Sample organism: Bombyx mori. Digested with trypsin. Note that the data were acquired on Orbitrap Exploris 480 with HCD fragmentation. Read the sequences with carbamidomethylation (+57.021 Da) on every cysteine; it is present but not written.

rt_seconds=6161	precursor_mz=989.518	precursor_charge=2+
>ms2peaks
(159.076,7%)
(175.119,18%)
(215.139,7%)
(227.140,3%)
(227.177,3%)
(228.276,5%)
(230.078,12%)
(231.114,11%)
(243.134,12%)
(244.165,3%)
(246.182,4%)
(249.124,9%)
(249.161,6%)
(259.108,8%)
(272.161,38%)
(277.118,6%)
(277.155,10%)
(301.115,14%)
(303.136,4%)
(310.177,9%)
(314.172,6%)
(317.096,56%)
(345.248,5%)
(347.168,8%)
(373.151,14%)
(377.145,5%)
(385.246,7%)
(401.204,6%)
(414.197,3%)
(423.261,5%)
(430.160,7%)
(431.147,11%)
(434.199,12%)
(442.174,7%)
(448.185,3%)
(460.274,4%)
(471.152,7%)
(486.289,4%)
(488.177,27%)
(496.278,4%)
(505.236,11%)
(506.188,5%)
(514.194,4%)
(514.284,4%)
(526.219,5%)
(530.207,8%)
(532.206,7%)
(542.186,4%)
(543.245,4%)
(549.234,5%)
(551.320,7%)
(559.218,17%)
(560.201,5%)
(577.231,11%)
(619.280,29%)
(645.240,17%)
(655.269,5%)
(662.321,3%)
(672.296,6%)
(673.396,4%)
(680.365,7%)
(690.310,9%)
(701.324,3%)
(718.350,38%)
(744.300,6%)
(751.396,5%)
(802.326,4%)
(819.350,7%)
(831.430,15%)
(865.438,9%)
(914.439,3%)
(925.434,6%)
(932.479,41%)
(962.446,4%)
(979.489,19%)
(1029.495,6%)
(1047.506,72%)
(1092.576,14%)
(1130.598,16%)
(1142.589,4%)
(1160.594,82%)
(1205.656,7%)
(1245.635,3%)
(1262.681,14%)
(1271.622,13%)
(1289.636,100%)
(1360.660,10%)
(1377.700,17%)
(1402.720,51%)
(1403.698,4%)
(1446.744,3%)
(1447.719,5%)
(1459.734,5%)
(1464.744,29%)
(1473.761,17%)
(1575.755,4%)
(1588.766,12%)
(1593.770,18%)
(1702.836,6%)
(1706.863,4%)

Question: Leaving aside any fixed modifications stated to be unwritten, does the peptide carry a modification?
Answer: Yes, namely deamidation on N7.

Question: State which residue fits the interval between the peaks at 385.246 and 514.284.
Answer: Observed difference: 129.038. Matching residue: glutamate (E). Residue mass: 129.043.

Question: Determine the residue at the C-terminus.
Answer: K, lysine.

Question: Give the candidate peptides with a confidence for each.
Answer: TGILESN[Deamidated]GLLNNAEQLYK - 90%

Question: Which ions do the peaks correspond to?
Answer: 159.08: b2, 244.17: a3, 272.16: b3, 310.18: y2, 385.25: b4, 423.26: y3, 496.28: b5-H2O, 514.28: b5, 551.32: y4, 680.37: y5, 751.40: y6, 865.44: y7, 962.45: y8-NH3, 979.49: y8, 1092.58: y9, 1205.66: y10, 1245.64: y11-NH3, 1262.68: y11, 1360.66: y12-NH3, 1377.70: y12, 1446.74: y13-H2O, 1447.72: y13-NH3, 1464.74: y13, 1575.76: y14-H2O, 1593.77: y14, 1706.86: y15

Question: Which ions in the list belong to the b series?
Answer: b2, b3, b4 and b5.